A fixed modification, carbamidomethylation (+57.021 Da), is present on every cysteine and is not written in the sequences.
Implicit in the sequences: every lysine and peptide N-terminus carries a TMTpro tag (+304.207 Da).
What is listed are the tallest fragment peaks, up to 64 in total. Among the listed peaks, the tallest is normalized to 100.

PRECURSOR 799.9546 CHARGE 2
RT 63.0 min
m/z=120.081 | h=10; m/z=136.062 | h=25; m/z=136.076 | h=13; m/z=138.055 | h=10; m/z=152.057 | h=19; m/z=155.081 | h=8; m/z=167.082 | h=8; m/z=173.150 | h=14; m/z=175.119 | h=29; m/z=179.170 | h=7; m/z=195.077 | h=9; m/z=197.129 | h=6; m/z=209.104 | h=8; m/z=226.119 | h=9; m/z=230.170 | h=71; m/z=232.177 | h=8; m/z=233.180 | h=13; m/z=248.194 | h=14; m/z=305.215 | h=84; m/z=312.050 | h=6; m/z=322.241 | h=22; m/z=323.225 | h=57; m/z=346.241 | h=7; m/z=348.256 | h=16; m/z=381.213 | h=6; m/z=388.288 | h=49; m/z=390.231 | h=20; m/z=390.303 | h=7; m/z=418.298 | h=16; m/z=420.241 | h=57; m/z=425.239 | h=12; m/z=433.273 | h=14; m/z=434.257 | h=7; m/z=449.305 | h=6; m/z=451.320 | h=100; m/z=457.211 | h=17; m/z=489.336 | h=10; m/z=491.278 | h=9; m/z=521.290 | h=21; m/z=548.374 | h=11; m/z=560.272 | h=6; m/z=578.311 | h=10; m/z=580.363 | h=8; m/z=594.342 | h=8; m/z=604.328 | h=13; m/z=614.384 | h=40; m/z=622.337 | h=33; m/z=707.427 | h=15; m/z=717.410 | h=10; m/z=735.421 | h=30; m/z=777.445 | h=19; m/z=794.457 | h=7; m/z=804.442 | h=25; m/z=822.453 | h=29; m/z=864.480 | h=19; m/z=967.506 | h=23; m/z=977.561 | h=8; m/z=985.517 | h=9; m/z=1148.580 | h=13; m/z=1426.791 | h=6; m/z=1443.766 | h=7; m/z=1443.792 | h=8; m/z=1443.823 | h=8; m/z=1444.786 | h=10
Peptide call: DTTLSYYK
Match confidence: high, 99%
Close rivals: none in contention
PTMs: only the fixed ones; Elemental formula: C61[13C]14H117N11[15N]4O22; Bond coverage: 7 of 7; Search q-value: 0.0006; Organism: Mus musculus
Ions assigned: Imm-Y (136.08), tag ion (305.22), b1 (420.24), y1 (451.32), b2 (521.29), a3 (594.34), b3-H2O (604.33), y2 (614.38), b3 (622.34), a4 (707.43), b4-H2O (717.41), b4 (735.42), y3 (777.45), a5 (794.46), b5-H2O (804.44), b5 (822.45), y4 (864.48), b6-H2O (967.51), y5 (977.56), b6 (985.52), b7 (1148.58)

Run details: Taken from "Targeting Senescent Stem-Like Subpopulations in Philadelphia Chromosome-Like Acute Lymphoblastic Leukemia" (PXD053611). This sample is of Mus musculus origin. Recorded for this sample: run type: fraction series; material: leukemia cells from xenograft; health: CRLF2-rearranged Ph-like B-cell acute lymphoblastic leukemia; treatment: ruxolitinib in vivo; extract: TiO2 phosphopeptide enrichment; mixed channels: ruxolitinib 0, 3, 7, 28, 56 days in two xenograft models; fraction: 20. The digesting enzyme was trypsin. Spectra from Q Exactive HF, fragmentation method HCD.